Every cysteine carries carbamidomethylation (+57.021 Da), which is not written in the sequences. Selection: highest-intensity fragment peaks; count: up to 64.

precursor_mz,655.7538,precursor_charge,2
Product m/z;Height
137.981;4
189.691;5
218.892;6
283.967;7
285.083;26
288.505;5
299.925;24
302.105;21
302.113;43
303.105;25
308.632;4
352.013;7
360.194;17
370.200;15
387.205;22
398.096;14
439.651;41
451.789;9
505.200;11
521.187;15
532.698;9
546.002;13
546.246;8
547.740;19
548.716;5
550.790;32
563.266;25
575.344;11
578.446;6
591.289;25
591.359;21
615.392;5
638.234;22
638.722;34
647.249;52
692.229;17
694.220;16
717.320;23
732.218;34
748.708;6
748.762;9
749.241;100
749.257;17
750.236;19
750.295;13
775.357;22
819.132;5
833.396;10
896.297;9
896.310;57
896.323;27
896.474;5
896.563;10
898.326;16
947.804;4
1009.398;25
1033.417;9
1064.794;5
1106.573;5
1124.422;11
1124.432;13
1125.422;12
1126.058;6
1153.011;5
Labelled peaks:
* 749.24 = y5
* 896.31 = y6 +F
* 1009.40 = y7 +L
* 505.20 = y7^2+
* 1124.42 = y8 +D
* 302.11 = b2 +WD
* 732.22 = y5-17
* 387.21 = a3
* 1125.42 = y8 iso1
Top hit: WDLFGNCY[Phospho]R
Estimated confidence: 99%
Molecular formula: C56H76N15O18PS | Theoretical neutral mass: 1309.4951 Da | Mass error: -1.6 ppm | Share of listed intensity explained: 28% | Cleavages seen: 4 of 8 | Protein's organism: Homo sapiens | Observed mass: 1309.493 Da | Residues the ladder does not order: G5-R9

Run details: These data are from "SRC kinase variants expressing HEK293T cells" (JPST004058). Origin (species): Homo sapiens. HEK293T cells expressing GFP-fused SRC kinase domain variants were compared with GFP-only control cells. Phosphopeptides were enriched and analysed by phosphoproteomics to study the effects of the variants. Conditions of this sample: strain: HEK293T; material: cell lysate; extract: TiO2 phosphopeptide enrichment. The peptides result from digestion with trypsin.